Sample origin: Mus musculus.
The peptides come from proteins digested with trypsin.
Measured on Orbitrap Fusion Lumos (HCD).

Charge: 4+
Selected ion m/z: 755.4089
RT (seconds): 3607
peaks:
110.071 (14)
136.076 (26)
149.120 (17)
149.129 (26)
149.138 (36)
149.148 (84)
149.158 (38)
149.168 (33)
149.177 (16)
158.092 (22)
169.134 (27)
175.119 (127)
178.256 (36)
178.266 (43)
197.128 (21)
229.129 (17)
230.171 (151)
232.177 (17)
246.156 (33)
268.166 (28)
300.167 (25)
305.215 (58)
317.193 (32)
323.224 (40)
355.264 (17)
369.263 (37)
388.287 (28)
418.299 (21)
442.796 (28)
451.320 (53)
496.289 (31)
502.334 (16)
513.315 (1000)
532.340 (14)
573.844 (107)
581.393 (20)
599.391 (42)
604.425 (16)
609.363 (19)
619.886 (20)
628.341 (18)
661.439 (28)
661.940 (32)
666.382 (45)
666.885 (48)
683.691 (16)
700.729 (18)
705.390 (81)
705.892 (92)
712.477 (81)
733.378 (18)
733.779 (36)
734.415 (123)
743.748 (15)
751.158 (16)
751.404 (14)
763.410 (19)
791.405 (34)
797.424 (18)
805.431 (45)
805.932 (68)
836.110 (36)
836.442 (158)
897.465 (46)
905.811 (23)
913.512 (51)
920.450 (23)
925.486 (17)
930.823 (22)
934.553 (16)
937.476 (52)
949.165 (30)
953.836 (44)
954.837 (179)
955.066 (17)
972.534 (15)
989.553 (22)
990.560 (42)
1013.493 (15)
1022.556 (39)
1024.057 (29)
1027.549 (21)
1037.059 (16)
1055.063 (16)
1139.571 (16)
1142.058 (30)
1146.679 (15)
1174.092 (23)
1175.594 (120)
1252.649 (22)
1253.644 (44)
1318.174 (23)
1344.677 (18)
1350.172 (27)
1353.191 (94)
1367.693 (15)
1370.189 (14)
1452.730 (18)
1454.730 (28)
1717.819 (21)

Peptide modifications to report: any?
Affirmative: a TMTpro tag on the N-terminus, a TMTpro tag on K1 and a TMTpro tag on K10.

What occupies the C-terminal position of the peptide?
R (arginine).

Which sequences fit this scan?
1. [TMTpro]-K[TMTpro]FFDANYDGK[TMTpro]EYDPVAAR	0.99

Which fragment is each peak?
m/z 175.119: y1
m/z 246.156: y2
m/z 317.193: y3
m/z 513.315: y5
m/z 628.341: y6
m/z 791.405: y7
m/z 920.450: y8
m/z 705.390: y10 2+
m/z 369.263: b1 2+
m/z 442.796: b2 2+
m/z 1146.679: b4
m/z 573.844: b4 2+
m/z 609.363: b5 2+
m/z 666.382: b6 2+
m/z 805.431: b8 2+
m/z 836.110: b13 3+
m/z 158.092: y1-NH3
m/z 229.129: y2-NH3
m/z 300.167: y3-NH3
m/z 496.289: y5-NH3
m/z 751.158: precursor-NH3 4+
m/z 268.166: internal-PVA
m/z 136.076: immonium Y
m/z 305.215: tag ion
m/z 666.885: b6 2+ isotope
m/z 705.892: y10 2+ isotope
m/z 751.404: precursor-NH3 4+ isotope
m/z 805.932: b8 2+ isotope

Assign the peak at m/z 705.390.
Ion y10 2+ is the peak at m/z 705.390: the last 10 residues (GKEYDPVAAR), charge 2+.

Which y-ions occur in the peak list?
y1, y2, y3, y5, y6, y7, y8 and y10.